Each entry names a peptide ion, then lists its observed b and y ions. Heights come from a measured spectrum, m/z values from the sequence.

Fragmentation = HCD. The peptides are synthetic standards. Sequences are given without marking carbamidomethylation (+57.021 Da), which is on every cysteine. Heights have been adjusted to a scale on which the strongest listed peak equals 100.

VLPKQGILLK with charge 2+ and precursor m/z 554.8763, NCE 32
BEGIN PEAKS
147.1128 / 13 <y1>
213.1598 / 11 <b2>
260.1969 / 7 <y2>
373.2809 / 2 <y3>
400.2737 / 5 <y7^2+>
448.8000 / 100 <y8^2+>
505.3420 / 9 <y9^2+>
543.3865 / 6 <y5>
671.4450 / 15 <y6>
736.4716 / 2 <b7>
799.5400 / 7 <y7>
849.5557 / 3 <b8>
896.5928 / 48 <y8>
END PEAKS

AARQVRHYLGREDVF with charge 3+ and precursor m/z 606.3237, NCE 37
BEGIN PEAKS
143.0815 / 22 <b2>
166.0863 / 67 <y1>
265.1547 / 11 <y2>
299.1826 / 22 <b3>
341.7090 / 83 <b6^2+>
427.2412 / 17 <b4>
491.7701 / 17 <b8^2+>
526.3096 / 22 <b5>
548.3121 / 22 <b9^2+>
568.2802 / 22 <y9^2+>
576.8229 / 22 <b10^2+>
682.4107 / 17 <b6>
695.8649 / 28 <y11^2+>
722.3468 / 56 <y6>
759.8942 / 100 <y12^2+>
835.4308 / 83 <y7>
998.4942 / 72 <y8>
1135.5531 / 56 <y9>
END PEAKS

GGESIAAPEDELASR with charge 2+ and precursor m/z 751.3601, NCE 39
BEGIN PEAKS
115.0502 / 24 <b2>
175.1190 / 29 <y1>
244.0928 / 30 <b3>
262.1510 / 10 <y2>
331.1248 / 26 <b4>
333.1881 / 11 <y3>
444.2089 / 2 <b5>
446.2722 / 29 <y4>
458.7222 / 8 <y8^2+>
515.2460 / 1 <b6>
575.3148 / 61 <y5>
690.3417 / 20 <y6>
819.3843 / 7 <y7>
916.4371 / 100 <y8>
987.4742 / 43 <y9>
1058.5112 / 68 <y10>
1171.5953 / 6 <y11>
1258.6273 / 4 <y12>
END PEAKS

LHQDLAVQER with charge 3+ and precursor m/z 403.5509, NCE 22
BEGIN PEAKS
175.1190 / 6 <y1>
216.6137 / 4 <y3^2+>
247.6215 / 4 <b4^2+>
251.1503 / 6 <b2>
266.1479 / 21 <y4^2+>
301.6665 / 3 <y5^2+>
304.1616 / 21 <y2>
339.6821 / 7 <b6^2+>
379.2088 / 2 <b3>
389.2163 / 1 <b7^2+>
432.2201 / 100 <y3>
494.2358 / 34 <b4>
531.2885 / 71 <y4>
602.3256 / 27 <y5>
607.3198 / 39 <b5>
678.3569 / 59 <b6>
777.4254 / 3 <b7>
END PEAKS

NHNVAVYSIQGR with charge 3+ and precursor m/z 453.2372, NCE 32
BEGIN PEAKS
175.1190 / 17 <y1>
232.1404 / 14 <y2>
237.1452 / 3 <y4^2+>
252.1091 / 37 <b2>
268.6324 / 5 <b5^2+>
360.1990 / 47 <y3>
362.1928 / 2 <y6^2+>
366.1520 / 24 <b3>
465.2205 / 53 <b4>
473.2831 / 37 <y4>
536.2576 / 73 <b5>
560.3151 / 100 <y5>
635.3260 / 46 <b6>
723.3784 / 59 <y6>
798.3893 / 4 <b7>
822.4468 / 11 <y7>
885.4213 / 2 <b8>
END PEAKS

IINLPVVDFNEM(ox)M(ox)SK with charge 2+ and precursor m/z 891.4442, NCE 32
BEGIN PEAKS
227.1754 / 29 <b2>
341.2183 / 100 <b3>
381.1802 / 2 <y3>
454.3024 / 7 <b4>
528.2156 / 3 <y4>
657.2582 / 2 <y5>
664.7967 / 12 <y11^2+>
721.3387 / 2 <y12^2+>
771.3011 / 4 <y6>
918.3696 / 5 <y7>
1033.3965 / 9 <y8>
1132.4650 / 9 <y9>
1231.5333 / 3 <y10>
1328.5861 / 33 <y11>
1441.6702 / 1 <y12>
1555.7131 / 1 <y13>
END PEAKS

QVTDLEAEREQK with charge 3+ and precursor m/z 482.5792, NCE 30
BEGIN PEAKS
138.0893 / 3 <y2^2+>
147.1128 / 38 <y1>
228.1343 / 6 <b2>
275.1714 / 10 <y2>
280.6612 / 4 <y4^2+>
345.1825 / 2 <y5^2+>
380.7010 / 22 <y6^2+>
444.2089 / 2 <b4>
445.2223 / 29 <y7^2+>
501.7644 / 73 <y8^2+>
559.2778 / 63 <y9^2+>
609.8017 / 100 <y10^2+>
650.3124 / 8 <b11^2+>
659.3359 / 7 <y11^2+>
689.3577 / 8 <y5>
760.3948 / 21 <y6>
889.4374 / 12 <y7>
1002.5214 / 4 <y8>
1117.5483 / 1 <y9>
END PEAKS

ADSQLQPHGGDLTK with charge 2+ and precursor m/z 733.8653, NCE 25
BEGIN PEAKS
147.1128 / 6 <y1>
187.0713 / 4 <b2>
248.1605 / 5 <y2>
274.1034 / 2 <b3>
361.2445 / 6 <y3>
402.1619 / 12 <b4>
412.7167 / 1 <y8^2+>
515.2460 / 20 <b5>
533.2930 / 6 <y5>
590.3144 / 14 <y6>
597.3173 / 3 <y11^2+>
640.8333 / 34 <y12^2+>
643.3046 / 15 <b6>
698.3468 / 3 <y13^2+>
727.3734 / 9 <y7>
824.4261 / 100 <y8>
877.4163 / 5 <b8>
952.4847 / 13 <y9>
1065.5687 / 13 <y10>
1106.4861 / 6 <b11>
1219.5702 / 4 <b12>
1320.6179 / 4 <b13>
END PEAKS

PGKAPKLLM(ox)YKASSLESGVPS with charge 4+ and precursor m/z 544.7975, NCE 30
BEGIN PEAKS
106.0499 / 3 <y1>
155.0815 / 2 <b2>
203.1026 / 100 <y2>
283.1765 / 2 <b3>
354.2136 / 4 <b4>
403.2683 / 2 <b8^2+>
476.7860 / 1 <b9^2+>
558.3177 / 2 <b10^2+>
577.6552 / 3 <b16^3+>
606.6658 / 3 <b17^3+>
622.3652 / 1 <b11^2+>
625.6730 / 10 <b18^3+>
658.6958 / 2 <b19^3+>
688.3512 / 6 <y7>
692.4454 / 2 <b7>
701.3998 / 1 <b13^2+>
744.9158 / 1 <b14^2+>
799.4107 / 1 <y15^2+>
801.4578 / 3 <b15^2+>
865.9791 / 3 <b16^2+>
938.0059 / 28 <b18^2+>
END PEAKS

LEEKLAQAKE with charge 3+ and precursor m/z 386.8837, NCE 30
BEGIN PEAKS
148.0604 / 87 <y1>
243.1339 / 77 <b2>
276.1554 / 94 <y2>
347.1925 / 79 <y3>
372.1765 / 8 <b3>
394.2372 / 31 <y7^2+>
458.7585 / 38 <y8^2+>
475.2511 / 34 <y4>
500.2715 / 39 <b4>
523.2798 / 48 <y9^2+>
546.2882 / 100 <y5>
659.3723 / 99 <y6>
684.3926 / 11 <b6>
787.4672 / 34 <y7>
END PEAKS

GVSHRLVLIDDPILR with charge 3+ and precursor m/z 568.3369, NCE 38
BEGIN PEAKS
157.0972 / 7 <b2>
175.1190 / 15 <y1>
249.6736 / 6 <y4^2+>
269.1483 / 9 <b5^2+>
288.2030 / 4 <y2>
325.6903 / 15 <b6^2+>
375.2245 / 19 <b7^2+>
401.2871 / 4 <y3>
431.7665 / 8 <b8^2+>
498.3398 / 100 <y4>
537.2892 / 7 <b5>
613.3668 / 11 <y5>
650.3733 / 6 <b6>
661.9114 / 1 <y11^2+>
728.3937 / 14 <y6>
730.4408 / 2 <y12^2+>
749.4417 / 10 <b7>
773.9568 / 10 <y13^2+>
841.4778 / 7 <y7>
862.5258 / 8 <b8>
954.5618 / 4 <y8>
END PEAKS

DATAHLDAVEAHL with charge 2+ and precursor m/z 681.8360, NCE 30
BEGIN PEAKS
132.1019 / 13 <y1>
187.0713 / 12 <b2>
269.1608 / 100 <y2>
288.1190 / 22 <b3>
340.1979 / 37 <y3>
469.2405 / 17 <y4>
496.2150 / 55 <b5>
502.7616 / 71 <y9^2+>
512.2407 / 8 <b10^2+>
538.2802 / 23 <y10^2+>
588.8040 / 30 <y11^2+>
609.2991 / 33 <b6>
616.2888 / 68 <b12^2+>
624.3226 / 28 <y12^2+>
639.3461 / 16 <y6>
724.3260 / 25 <b7>
754.3730 / 47 <y7>
795.3632 / 36 <b8>
867.4570 / 54 <y8>
894.4316 / 21 <b9>
1004.5160 / 52 <y9>
1023.4742 / 55 <b10>
1075.5531 / 9 <y10>
1094.5112 / 91 <b11>
END PEAKS